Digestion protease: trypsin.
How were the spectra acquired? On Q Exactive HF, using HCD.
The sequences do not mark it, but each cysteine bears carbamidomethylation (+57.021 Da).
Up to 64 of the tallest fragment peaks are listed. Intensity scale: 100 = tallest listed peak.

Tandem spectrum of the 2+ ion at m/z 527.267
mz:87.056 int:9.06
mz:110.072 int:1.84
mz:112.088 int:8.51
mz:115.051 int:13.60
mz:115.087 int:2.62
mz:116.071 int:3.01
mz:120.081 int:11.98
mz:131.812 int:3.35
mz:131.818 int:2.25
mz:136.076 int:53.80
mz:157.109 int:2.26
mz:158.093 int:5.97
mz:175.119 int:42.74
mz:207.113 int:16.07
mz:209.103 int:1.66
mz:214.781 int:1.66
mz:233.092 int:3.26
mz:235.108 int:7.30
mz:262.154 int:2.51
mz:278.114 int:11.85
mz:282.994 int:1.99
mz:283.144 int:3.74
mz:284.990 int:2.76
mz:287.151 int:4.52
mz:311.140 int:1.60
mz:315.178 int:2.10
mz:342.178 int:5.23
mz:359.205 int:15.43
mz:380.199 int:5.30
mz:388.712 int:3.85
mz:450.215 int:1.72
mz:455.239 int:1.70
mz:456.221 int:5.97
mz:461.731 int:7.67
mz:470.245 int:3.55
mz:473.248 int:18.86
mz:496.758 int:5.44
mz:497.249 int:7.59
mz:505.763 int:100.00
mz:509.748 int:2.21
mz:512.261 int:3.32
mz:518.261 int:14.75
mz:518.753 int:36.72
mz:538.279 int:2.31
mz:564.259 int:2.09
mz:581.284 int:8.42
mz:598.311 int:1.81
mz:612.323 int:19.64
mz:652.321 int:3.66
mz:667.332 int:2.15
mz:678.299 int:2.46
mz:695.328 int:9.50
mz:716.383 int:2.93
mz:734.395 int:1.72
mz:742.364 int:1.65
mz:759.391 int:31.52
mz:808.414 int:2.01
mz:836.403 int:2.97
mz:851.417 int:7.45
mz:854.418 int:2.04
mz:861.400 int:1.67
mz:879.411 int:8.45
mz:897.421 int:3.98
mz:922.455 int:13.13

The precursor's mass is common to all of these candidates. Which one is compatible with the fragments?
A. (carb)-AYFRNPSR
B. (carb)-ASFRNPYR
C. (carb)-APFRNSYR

(A)
Matched b and y ions per candidate: 12 for A, 4 for B and 4 for C.

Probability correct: 0.90
Assignments: {"87.056": "a1", "112.088": "immonium R-NH3", "115.051": "b1", "120.081": "immonium F", "136.076": "immonium Y", "157.109": "y1-H2O", "158.093": "y1-NH3", "175.119": "y1", "262.154": "y2", "278.114": "b2", "283.144": "int. YF-CO", "311.140": "int. YF", "315.178": "y5(2+)", "342.178": "y3-NH3", "359.205": "y3", "380.199": "y6-NH3(2+)", "388.712": "y6(2+)", "455.239": "y4-H2O", "456.221": "y4-NH3", "461.731": "y7-NH3(2+)", "470.245": "y7(2+)", "473.248": "y4", "518.261": "precursor-H2O(2+)", "518.753": "precursor-NH3(2+)", "564.259": "b4-NH3", "581.284": "b4", "612.323": "y5-NH3", "667.332": "a5", "678.299": "b5-NH3", "695.328": "b5", "759.391": "y6-NH3", "851.417": "a7", "861.400": "b7-H2O", "879.411": "b7", "922.455": "y7-NH3"}